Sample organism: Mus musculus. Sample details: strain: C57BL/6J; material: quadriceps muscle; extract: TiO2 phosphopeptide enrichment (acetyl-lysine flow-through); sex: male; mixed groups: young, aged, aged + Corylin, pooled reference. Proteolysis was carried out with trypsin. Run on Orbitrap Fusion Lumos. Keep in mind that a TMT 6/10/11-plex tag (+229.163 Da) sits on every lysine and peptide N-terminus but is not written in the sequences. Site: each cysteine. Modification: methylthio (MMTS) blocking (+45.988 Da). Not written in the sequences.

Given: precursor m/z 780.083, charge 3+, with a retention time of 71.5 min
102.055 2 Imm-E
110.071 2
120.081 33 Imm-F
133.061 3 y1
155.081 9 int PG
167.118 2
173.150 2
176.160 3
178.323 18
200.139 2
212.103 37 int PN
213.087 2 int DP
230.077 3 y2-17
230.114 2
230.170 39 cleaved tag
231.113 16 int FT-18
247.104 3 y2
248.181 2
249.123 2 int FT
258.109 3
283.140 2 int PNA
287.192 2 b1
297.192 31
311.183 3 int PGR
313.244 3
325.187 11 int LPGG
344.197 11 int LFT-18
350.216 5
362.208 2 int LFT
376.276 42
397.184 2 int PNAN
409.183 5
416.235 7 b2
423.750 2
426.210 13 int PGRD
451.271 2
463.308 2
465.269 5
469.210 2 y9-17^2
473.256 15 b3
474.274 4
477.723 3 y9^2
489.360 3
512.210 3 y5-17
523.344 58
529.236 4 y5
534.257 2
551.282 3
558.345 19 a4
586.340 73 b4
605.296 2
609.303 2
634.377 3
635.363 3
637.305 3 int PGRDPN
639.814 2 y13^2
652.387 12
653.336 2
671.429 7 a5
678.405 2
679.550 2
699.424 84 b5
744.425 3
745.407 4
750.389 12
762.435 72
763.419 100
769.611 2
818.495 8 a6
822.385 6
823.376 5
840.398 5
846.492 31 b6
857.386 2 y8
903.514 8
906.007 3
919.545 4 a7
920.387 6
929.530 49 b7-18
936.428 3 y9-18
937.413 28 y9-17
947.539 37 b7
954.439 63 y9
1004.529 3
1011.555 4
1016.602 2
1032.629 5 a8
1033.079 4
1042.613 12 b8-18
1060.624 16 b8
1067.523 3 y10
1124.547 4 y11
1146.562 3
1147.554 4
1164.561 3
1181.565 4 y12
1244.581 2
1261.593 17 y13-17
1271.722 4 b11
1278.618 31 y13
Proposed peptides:
  GEGILFTLPGGIPGRDPNANN 99%
Mods: only the fixed ones | Neutral mass: 2337.227 Da | Order taken from the database: G14-D16, P17-A19